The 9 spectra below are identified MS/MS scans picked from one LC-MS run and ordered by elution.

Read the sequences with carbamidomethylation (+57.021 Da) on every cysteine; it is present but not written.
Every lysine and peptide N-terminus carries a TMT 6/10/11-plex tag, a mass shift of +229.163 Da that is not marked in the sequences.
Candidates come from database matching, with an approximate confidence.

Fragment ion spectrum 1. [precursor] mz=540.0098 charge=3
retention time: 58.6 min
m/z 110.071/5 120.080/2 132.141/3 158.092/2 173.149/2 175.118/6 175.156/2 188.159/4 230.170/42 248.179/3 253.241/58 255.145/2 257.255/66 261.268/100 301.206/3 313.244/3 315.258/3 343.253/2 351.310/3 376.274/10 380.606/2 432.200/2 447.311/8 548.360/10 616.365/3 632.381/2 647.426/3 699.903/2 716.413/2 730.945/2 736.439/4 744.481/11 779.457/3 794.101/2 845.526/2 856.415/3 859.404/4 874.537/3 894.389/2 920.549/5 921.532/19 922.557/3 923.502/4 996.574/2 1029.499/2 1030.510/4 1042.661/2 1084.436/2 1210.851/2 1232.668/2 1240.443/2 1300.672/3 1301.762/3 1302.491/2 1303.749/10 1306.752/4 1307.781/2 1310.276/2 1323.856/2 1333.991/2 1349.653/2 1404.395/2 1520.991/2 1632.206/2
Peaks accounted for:
376.274 y1
447.311 y2
548.360 y3
647.426 y4
744.481 y5
845.526 y6
874.537 b4
230.170 intact tag
Sequence: GKETPVTAK - fairly high
Precursor neutral mass: 1617.008 Da

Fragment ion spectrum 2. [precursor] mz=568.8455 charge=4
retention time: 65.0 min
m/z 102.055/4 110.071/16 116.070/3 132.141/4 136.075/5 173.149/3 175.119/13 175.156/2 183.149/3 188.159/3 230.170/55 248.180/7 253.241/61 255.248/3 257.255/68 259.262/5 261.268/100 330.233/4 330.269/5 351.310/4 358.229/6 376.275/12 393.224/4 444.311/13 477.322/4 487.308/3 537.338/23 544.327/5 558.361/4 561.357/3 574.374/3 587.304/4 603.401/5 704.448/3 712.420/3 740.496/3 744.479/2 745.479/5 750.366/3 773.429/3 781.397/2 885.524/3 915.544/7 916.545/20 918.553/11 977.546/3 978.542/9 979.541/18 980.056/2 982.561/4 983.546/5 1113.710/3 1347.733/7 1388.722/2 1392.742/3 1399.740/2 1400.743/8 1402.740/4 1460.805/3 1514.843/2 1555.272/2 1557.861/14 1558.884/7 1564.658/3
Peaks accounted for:
175.119 y1
1347.733 y10
1460.805 y11
1557.861 y12
358.229 b1
1113.710 b6
885.524 y6-NH3
330.233 a1
102.055 imm(E)
230.170 intact tag
Sequence: QKPITSEQGEKLAR - fairly high
Precursor neutral mass: 2271.353 Da

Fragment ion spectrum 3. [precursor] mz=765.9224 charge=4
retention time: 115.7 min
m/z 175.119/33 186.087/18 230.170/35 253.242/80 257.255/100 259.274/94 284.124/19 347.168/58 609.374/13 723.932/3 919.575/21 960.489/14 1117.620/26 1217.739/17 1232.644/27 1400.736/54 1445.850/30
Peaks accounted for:
175.119 y1
347.168 y3
1117.620 y9
1232.644 y10
1400.736 y12
919.575 b4
1217.739 b7
609.374 b7^2
1445.850 b9
186.087 internal-GQ
284.124 internal-PAD
230.170 intact tag
Sequence: KGQFIGQIDAGSPADAGGLKDGDR - fairly high
Precursor neutral mass: 3059.660 Da

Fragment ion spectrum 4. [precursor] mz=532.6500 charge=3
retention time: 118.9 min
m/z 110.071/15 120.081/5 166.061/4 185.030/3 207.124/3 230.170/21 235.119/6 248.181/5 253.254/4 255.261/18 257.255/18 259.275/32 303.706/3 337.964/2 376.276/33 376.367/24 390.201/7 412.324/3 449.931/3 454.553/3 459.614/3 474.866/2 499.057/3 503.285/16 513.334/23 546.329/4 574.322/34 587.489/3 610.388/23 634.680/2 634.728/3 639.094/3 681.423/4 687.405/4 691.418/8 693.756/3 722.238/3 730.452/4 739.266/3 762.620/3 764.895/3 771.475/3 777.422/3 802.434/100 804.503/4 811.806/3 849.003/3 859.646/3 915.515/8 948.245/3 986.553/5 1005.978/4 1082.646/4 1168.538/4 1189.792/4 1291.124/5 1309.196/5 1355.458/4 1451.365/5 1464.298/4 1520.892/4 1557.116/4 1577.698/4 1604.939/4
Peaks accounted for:
376.276 y1
513.334 y2
610.388 y3
681.423 y4
390.201 b1
503.285 b2
574.322 b3
687.405 b4
802.434 b5
915.515 b6
986.553 b7
546.329 a3
207.124 internal-PH-CO
235.119 internal-PH
110.071 imm(H)
230.170 intact tag
Sequence: CLALDLAPHK - high
Precursor neutral mass: 1594.928 Da

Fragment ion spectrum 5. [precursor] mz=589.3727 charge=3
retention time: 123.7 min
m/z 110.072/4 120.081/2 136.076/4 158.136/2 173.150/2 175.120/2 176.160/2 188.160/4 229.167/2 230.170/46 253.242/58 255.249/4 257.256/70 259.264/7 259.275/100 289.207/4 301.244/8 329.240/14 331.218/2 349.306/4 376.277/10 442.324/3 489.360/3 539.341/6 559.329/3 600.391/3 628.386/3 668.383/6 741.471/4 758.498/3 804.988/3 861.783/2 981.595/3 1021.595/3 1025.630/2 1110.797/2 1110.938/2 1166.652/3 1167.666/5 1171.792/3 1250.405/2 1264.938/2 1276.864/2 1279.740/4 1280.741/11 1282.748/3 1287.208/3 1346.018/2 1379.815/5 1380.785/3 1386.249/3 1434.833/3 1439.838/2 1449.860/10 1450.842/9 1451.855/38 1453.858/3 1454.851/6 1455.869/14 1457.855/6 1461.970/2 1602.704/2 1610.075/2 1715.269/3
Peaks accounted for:
376.277 y1
539.341 y2
668.383 y3
329.240 b1
442.324 b2
628.386 b4
741.471 b5
301.244 a1
600.391 a4
136.076 imm(Y)
230.170 intact tag
Sequence: VLGELKEYK - fairly high
Precursor neutral mass: 1765.096 Da

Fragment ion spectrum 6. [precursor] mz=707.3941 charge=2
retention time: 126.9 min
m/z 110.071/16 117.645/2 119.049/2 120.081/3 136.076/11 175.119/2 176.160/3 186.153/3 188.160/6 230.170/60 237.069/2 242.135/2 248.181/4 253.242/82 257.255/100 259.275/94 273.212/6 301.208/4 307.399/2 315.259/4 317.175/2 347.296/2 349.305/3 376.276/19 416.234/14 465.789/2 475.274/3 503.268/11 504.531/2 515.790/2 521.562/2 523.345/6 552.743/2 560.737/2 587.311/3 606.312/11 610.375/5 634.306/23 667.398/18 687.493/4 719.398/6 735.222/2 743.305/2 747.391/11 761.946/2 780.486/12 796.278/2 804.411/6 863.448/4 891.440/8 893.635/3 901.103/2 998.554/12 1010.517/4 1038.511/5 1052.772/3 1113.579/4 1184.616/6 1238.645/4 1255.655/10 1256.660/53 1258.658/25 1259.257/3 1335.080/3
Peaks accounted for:
376.276 y1
523.345 y2
610.375 y3
667.398 y4
780.486 y5
998.554 y7
1113.579 y8
301.208 b1
416.234 b2
503.268 b3
634.306 b4
747.391 b5
804.411 b6
891.440 b7
1038.511 b8
273.212 a1
475.274 a3
606.312 a4
719.398 a5
863.448 a7
1010.517 a8
120.081 imm(F)
230.170 intact tag
Sequence: ADSMIGSFK - high
Precursor neutral mass: 1412.774 Da

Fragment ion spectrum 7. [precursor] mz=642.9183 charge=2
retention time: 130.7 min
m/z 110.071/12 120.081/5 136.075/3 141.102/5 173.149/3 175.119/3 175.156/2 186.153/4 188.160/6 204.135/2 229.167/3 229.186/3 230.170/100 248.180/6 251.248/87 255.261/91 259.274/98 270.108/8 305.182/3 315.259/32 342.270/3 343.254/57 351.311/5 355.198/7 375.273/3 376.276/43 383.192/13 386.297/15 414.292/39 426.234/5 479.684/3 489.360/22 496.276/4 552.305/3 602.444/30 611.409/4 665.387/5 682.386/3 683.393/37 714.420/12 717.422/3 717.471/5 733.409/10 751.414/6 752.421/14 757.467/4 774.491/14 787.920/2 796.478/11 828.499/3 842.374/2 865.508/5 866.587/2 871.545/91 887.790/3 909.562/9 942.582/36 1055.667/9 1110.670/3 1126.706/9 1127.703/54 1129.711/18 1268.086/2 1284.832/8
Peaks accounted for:
376.276 y1
489.360 y2
602.444 y3
717.471 y4
774.491 y5
871.545 y6
942.582 y7
343.254 b1
414.292 b2
683.393 b5
796.478 b6
909.562 b7
757.467 y5-NH3
665.387 b5-H2O
315.259 a1
386.297 a2
1284.832 prec
270.108 internal-PGD
383.192 internal-PGDL
496.276 internal-PGDLI
230.170 intact tag
Sequence: LAPGDLIK - high
Precursor neutral mass: 1283.822 Da

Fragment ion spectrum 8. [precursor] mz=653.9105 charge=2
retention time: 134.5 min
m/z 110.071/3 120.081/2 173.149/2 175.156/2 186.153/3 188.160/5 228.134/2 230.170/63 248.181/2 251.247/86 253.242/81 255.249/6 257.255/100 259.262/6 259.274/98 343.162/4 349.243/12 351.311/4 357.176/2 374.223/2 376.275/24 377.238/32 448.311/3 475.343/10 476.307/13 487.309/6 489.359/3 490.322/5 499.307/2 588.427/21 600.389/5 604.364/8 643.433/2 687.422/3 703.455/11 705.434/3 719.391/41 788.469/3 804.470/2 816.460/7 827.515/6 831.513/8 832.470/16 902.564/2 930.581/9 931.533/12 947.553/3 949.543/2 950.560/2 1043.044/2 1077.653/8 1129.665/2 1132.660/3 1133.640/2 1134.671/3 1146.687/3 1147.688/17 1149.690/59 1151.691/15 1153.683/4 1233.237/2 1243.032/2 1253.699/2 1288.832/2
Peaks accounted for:
376.275 y1
475.343 y2
588.427 y3
703.455 y4
831.513 y5
930.581 y6
377.238 b1
476.307 b2
604.364 b3
719.391 b4
832.470 b5
349.243 a1
448.311 a2
343.162 internal-VQD
357.176 internal-QDL
120.081 imm(F)
230.170 intact tag
Sequence: FVQDLVK - high
Precursor neutral mass: 1305.806 Da
Likely interfering peptide: GSLLSELK, 2+, precursor 652.91. Ions: b2 374.223, b3 487.309, y2 489.359, b4 600.389, b5 687.422, y4 705.434, b6 816.460

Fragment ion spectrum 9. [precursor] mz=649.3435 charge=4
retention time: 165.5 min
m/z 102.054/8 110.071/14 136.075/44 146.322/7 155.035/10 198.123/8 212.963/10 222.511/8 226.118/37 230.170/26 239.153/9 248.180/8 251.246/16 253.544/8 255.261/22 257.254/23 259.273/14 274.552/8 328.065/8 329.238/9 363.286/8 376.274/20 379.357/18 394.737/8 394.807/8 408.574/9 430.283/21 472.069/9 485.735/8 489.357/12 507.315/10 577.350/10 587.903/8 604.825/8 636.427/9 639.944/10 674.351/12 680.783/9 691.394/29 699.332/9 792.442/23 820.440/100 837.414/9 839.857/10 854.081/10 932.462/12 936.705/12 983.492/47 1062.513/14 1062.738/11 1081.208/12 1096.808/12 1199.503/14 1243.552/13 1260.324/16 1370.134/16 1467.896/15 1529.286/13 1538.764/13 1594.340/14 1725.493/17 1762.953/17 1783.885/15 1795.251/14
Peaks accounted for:
376.274 y1
507.315 y2
932.462 y5
329.238 b1
430.283 b2
577.350 b3
691.394 b4
820.440 b5
983.492 b6
792.442 a5
102.054 imm(E)
110.071 imm(H)
136.075 imm(Y)
230.170 intact tag
Sequence: VTFNEYLPQLVEQCHMK - high
Precursor neutral mass: 2593.345 Da

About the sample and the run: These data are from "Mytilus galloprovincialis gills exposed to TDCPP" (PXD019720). Sample organism: Mytilus galloprovincialis. Enzyme: trypsin. Note that the instrument was LTQ Orbitrap Elite.